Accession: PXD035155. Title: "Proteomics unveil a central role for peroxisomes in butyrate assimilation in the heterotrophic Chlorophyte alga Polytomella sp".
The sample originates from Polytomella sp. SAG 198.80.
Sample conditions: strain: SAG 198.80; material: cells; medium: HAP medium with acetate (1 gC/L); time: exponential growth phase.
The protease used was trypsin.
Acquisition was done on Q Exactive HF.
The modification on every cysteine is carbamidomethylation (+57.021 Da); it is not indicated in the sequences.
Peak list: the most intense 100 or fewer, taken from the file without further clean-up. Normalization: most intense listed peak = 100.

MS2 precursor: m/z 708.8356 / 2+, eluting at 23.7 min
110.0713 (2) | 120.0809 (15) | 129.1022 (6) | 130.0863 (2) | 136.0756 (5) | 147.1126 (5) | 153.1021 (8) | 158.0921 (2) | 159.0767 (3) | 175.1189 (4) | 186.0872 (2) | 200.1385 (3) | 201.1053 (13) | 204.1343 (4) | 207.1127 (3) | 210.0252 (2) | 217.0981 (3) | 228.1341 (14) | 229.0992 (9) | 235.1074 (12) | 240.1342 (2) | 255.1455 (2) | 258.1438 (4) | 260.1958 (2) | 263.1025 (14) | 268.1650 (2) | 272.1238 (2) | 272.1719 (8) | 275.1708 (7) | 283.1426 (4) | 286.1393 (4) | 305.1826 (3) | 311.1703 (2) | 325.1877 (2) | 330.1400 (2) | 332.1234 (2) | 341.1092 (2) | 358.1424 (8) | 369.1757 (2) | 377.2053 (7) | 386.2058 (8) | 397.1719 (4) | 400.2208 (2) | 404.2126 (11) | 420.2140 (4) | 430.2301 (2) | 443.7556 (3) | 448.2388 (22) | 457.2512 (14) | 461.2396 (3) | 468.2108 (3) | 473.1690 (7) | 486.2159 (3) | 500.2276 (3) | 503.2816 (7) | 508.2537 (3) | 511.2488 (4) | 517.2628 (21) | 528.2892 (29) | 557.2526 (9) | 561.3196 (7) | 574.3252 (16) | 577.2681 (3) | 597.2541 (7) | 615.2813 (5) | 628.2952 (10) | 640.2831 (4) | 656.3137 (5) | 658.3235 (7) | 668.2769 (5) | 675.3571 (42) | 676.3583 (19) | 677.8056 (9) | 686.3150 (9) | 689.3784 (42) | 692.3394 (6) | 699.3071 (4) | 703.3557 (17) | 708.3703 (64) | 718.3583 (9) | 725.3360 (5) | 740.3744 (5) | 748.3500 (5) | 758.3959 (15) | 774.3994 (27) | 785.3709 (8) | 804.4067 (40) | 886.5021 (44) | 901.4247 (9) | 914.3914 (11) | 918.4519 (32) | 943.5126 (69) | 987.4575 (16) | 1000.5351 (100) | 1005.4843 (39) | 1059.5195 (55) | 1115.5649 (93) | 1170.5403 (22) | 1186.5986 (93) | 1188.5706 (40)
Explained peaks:
129.10,y1-18
130.09,y1-17
147.11,y1
201.11,a2
204.13,y2
229.10,b2
258.14,y3-17
275.17,y3
358.14,b3
386.21,y4-18
404.21,y4
473.17,b4
503.28,y5
703.36,y7
774.40,y8
914.39,b9
1059.52,y11
1188.57,y12
Sequence: PMEDGLAEAVEAGK
Certainty: firm
PTMs: none; Elemental formula: C59H97N15O23S; Theoretical neutral mass: 1415.6602 Da; Mass error: -2.5 ppm; Bond coverage: 10 of 13; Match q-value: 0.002; Protein match: Elongation factor Tu, chloroplastic (PPAR00522_LOCUS3207, A0A6U0UDS7); Protein positions: 595-608; Neutral mass: 1415.657 Da